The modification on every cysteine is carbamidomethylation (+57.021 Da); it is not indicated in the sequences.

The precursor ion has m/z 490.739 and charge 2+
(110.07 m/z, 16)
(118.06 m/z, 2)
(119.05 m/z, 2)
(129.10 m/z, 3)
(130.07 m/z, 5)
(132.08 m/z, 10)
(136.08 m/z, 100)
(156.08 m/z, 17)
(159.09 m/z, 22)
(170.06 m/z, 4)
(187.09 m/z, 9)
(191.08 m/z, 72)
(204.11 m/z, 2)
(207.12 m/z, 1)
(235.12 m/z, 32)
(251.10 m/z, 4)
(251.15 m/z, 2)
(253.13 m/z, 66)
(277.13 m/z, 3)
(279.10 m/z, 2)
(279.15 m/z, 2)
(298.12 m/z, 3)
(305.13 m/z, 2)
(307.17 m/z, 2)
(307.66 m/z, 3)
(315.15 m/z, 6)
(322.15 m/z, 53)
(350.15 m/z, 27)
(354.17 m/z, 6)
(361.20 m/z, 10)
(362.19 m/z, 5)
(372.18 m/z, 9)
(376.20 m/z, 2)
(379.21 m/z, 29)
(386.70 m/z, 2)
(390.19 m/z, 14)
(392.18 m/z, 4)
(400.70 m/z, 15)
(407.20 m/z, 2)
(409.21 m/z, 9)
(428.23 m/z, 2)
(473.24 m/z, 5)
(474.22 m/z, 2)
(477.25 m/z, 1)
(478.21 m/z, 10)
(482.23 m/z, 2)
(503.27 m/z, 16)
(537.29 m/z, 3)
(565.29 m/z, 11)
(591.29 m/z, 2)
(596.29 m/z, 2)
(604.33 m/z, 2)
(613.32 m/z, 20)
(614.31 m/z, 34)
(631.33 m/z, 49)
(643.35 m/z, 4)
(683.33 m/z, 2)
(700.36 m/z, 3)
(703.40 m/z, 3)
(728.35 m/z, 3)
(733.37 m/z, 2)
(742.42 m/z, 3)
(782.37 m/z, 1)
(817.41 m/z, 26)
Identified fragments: 156.08 = y1, 253.13 = y2, 390.19 = y3, 503.27 = y4, 631.33 = y5, 817.41 = y6, 409.21 = y6++, 350.15 = b2, 478.21 = b3, 591.29 = b4, 728.35 = b5, 235.12 = y2-H2O, 372.18 = y3-H2O, 614.31 = y5-NH3, 307.66 = y5-NH3++, 400.70 = y6-NH3++, 322.15 = a2, 700.36 = a5, 482.23 = prec-NH3++, 251.15 = int IH, 315.15 = int WQ, 379.21 = int QIH, 428.23 = int WQI, 565.29 = int WQIH, 110.07 = H immonium, 136.08 = Y immonium, 159.09 = W immonium
What it could be:
1) YWQIHPH [0.99]
Molecular formula: C48H61N13O10; Calculated mass: 979.4664 Da; Backbone bonds with an ion: 6 of 6; Protein: Decorin (Dcn, Q01129); Measured neutral mass: 979.463 Da; Peptide ends: one end was not made by the enzyme; Order not fixed by the main ion series: none

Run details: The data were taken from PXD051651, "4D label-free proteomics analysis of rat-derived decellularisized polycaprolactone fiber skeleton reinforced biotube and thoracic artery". Sample organism: Rattus norvegicus. Conditions of this sample: material: decellularized polycaprolactone fiber reinforced biotube. Proteins were proteolysed with trypsin. Mass spectrometer Orbitrap Fusion, fragmentation HCD.